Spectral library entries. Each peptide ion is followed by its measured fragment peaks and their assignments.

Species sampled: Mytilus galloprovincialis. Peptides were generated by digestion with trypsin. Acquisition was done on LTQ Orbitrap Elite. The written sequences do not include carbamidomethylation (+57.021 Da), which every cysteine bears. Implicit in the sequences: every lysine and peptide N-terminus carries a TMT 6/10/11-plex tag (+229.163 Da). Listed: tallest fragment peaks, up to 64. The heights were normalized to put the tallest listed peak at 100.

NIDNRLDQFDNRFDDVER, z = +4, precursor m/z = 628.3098
102.055  9.95 immonium E
112.087  17.77 immonium R-NH3
115.086  7.03
116.070  8.98
120.081  47.83 immonium F
158.093  15.08 y1-NH3
175.119  81.59 y1
186.087  15.89
187.108  11.41
230.170  70.21 intact tag
253.242  52.44
253.254  51.07
254.124  18.65
255.248  50.78
255.261  52.00
257.255  62.01
257.268  46.22
259.262  53.81
261.268  53.56
269.124  14.17
271.152  10.16 internal NR
271.176  20.78
285.155  8.01
287.135  12.15 y2-NH3
299.171  15.14
304.161  12.82 y2
316.217  7.64 a1
344.213  44.58 b1
376.276  17.14
378.129  7.08 internal FDD
400.181  9.21
403.230  69.87 y3
429.301  13.42 a2
433.297  29.98
457.297  20.26 b2
458.280  12.98
499.262  17.05 internal IDNR
515.302  56.15
518.256  37.01 y4
533.247  11.74 internal FDNR
546.381  8.08
572.324  81.30 b3
600.391  48.83
633.285  28.39 y5
643.434  100.00
648.274  36.01
686.363  10.97 b4
703.391  9.39
780.351  46.04 y6
825.438  12.30 b5-NH3
857.532  13.13
889.414  16.13
918.424  7.20
1038.420  14.16
1050.495  80.81 y8
1070.579  43.48 b7
1198.636  20.65 b8
1305.603  8.31
1317.710  7.56
1423.618  11.06 y11-NH3
1440.642  19.70 y11
1460.728  38.35 b10
1536.677  21.68
1938.892  15.22 y15
Confidence: 99%

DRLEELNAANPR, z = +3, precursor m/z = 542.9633
102.055  28.54 immonium E
110.071  28.44
112.087  18.82 immonium R-NH3
113.071  13.50
115.087  17.02
136.076  20.70
158.092  35.50 y1-NH3
175.119  66.31 y1
186.088  12.90
200.140  11.18
214.155  10.69
215.139  18.43
228.135  14.23
230.170  91.11 intact tag
253.075  48.63
253.241  92.53
253.254  80.03
255.145  100.00 y2-NH3
255.261  82.42
257.255  90.38
257.267  81.20
261.269  80.81
272.172  64.45 y2
281.070  51.51
358.220  17.02
369.190  17.54 y3-NH3
376.275  38.87
386.215  24.18 y3
394.156  11.74
436.738  23.96 b5++
457.253  32.91 y4
459.276  10.64
463.309  10.49
479.282  10.85
484.272  33.59 b2-NH3
528.289  39.21 y5
536.305  16.89
538.268  10.53
569.361  21.89
597.355  36.94 b3-NH3
642.332  71.68 y6
653.304  15.45
698.405  15.53
715.351  13.90
722.579  13.22
726.401  42.50 b4-NH3
755.412  31.30 y7
818.327  15.03
821.062  16.76
827.443  15.30
855.438  27.44 b5-NH3
884.458  28.10 y8
1013.501  21.69 y9
1099.596  90.77 b7
1105.320  13.83
1197.573  13.61
1220.453  14.50
1227.100  13.42
1238.152  14.09
1315.838  13.48
1371.719  14.69
1466.860  18.73
1510.054  16.39
1534.551  16.97
Confidence: 99%

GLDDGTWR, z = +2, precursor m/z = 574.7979
110.071  6.48
112.087  4.48 immonium R-NH3
116.070  7.40
158.092  16.37 y1-NH3
159.092  100.00 immonium W
170.060  6.22
175.119  58.20 y1
186.153  4.56
188.160  8.21
198.088  4.19
230.170  46.56 intact tag
251.247  59.62
253.242  74.95
253.254  54.25
255.248  63.23
257.255  83.54
257.268  59.23
259.123  10.94
259.196  4.91 a1
259.262  73.19
259.274  68.95
260.139  8.87 y4++
261.268  75.93
263.154  7.54
273.176  4.27
287.191  14.93 b1
288.134  5.04
299.150  17.32
327.145  18.07
344.172  30.57 y2-NH3
351.312  4.14
361.199  12.50 y2
371.120  3.99
372.281  11.79 a2
376.276  5.51
400.276  8.59 b2
443.317  3.66
457.211  4.05
475.241  5.88
501.257  4.60 y4-H2O
502.240  3.82 y4-NH3
515.303  34.86 b3
519.268  88.57 y4
558.345  7.37
587.324  3.74
630.329  46.95 b4
634.294  31.91 y5
687.350  42.33 b5
716.375  3.68
744.369  11.13
749.322  4.87 y6
760.405  37.38 a6
770.392  12.52 b6-H2O
788.400  16.41 b6
791.358  6.29
862.405  4.83 y7
919.429  10.88
947.435  4.23
973.443  15.01
976.445  8.38
990.467  16.49
991.467  49.61
993.469  15.83
1148.592  23.02 p
Confidence: 99%

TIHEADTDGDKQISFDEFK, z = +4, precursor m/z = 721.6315
101.071  3.25 immonium Q
102.055  9.79 immonium E
110.071  72.17 immonium H
120.081  20.09 immonium F
136.076  4.04
173.092  3.74
173.150  4.14
188.159  4.87
197.129  2.62
199.072  2.54 internal DT-H2O
207.113  4.32 internal SF-CO
217.082  6.28 internal DT
230.171  80.18 intact tag
235.108  2.74 internal SF
253.242  38.31
253.255  40.31
255.261  40.94
257.255  40.11
257.268  43.26
261.269  48.56
263.103  2.59 internal FD
267.109  3.67 internal HE
287.192  2.55
303.223  5.54 a1
313.244  3.41
330.271  8.07
331.218  36.21 b1
351.313  4.50
376.276  32.20 y1
416.307  15.66 a2
426.292  3.93 b2-H2O
444.302  88.28 b2
473.329  6.99
486.324  3.70 internal KQ
523.345  30.27 y2
530.313  4.48 internal GDK
547.767  3.92 b8-H2O++
553.366  21.25 a3
581.361  100.00 b3
630.376  5.15
634.379  4.28 y3-H2O
652.388  24.46 y3
658.370  5.75 internal GDKQ
662.365  3.45
682.404  11.36
701.058  4.31
710.406  47.34 b4
745.404  3.32
746.390  4.60
754.427  2.77
763.416  2.94
767.414  25.27 y4
773.399  8.74
781.446  11.86 b5
886.477  3.70
896.468  42.07 b6
914.486  14.76 y5
973.522  5.32
989.463  6.24
1001.514  17.82 y6
1112.541  8.24 b8
1266.582  2.71 b10-H2O
1301.606  3.54
1641.847  4.00 b11
Confidence: 99%

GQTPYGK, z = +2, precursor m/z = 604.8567
101.070  2.39 immonium Q
136.076  1.74 immonium Y
156.123  2.12
173.150  3.24
186.153  4.30
188.160  8.15
229.167  1.89
230.170  63.04 intact tag
233.128  3.21
248.181  1.70
253.241  100.00
253.254  47.14
255.248  78.76
255.261  75.34
259.197  6.16 a1
259.262  69.73
259.275  76.71
261.268  89.26
276.169  2.14
287.192  17.81 b1
304.219  2.62
318.145  1.63 internal PYG
351.311  4.15
371.167  1.71
376.275  10.52 y1
387.255  21.53 a2
415.250  34.20 b2
433.298  19.31 y2
445.627  28.08
445.759  10.72
445.789  50.29
463.307  1.84
472.271  8.83
472.307  2.48
488.303  23.58 a3
498.287  3.01 b3-H2O
516.298  28.71 b3
535.288  5.33
536.284  2.27
538.295  2.90
549.335  2.49
555.354  3.47
596.360  13.12 y3
637.329  2.20
692.408  2.04
693.413  61.52 y4
748.417  8.64 a5
776.414  3.55 b5
794.462  12.81 y5
833.431  1.81 b6
851.449  5.11
852.441  1.76
898.468  1.83
922.522  1.82 y6
979.541  8.23
1006.549  4.01
1008.553  5.63
1033.555  1.75
1034.541  1.83
1035.553  4.44
1050.575  16.81
1052.583  29.35
1055.580  2.81
1208.704  26.05 p
Confidence: 99%